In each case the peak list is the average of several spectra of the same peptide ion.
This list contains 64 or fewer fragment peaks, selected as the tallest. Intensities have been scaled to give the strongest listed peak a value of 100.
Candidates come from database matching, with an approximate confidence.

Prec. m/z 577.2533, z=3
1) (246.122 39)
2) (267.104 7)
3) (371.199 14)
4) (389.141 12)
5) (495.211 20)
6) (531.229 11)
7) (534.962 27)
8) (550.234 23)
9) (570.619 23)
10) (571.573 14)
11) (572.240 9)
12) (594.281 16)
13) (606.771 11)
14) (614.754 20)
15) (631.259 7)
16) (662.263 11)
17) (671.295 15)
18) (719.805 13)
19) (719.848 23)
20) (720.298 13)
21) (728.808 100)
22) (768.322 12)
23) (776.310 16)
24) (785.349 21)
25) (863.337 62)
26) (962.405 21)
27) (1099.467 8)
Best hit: C[+57.0215]IDIEHVSNMC[+57.0215]HSK [almost certain, 99%]
Mods: carbamidomethylation on C1 and carbamidomethylation on C11
Theoretical neutral mass: 1728.7382 Da
Intensity explained: 80%
Bonds covered: 11 of 13
Residues the ladder does not order: H12-K14
Annotation: 728.808 y12²⁺, 863.337 y7, 246.122 a2, 550.234 y9²⁺, 785.349 y13²⁺, 962.405 y8, 614.754 y10²⁺, 495.211 internal DIEH, 776.310 y6, 671.295 y11²⁺, 371.199 y3, 571.573 p-NH3³⁺, 719.805 y12-H2O²⁺, 720.298 y12-NH3²⁺, 768.322 b6, 389.141 b3, 531.229 y4, 662.263 y5, 1099.467 y9, 267.104 internal EH

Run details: The sample was obtained from Zea mays. Fragmentation: CID.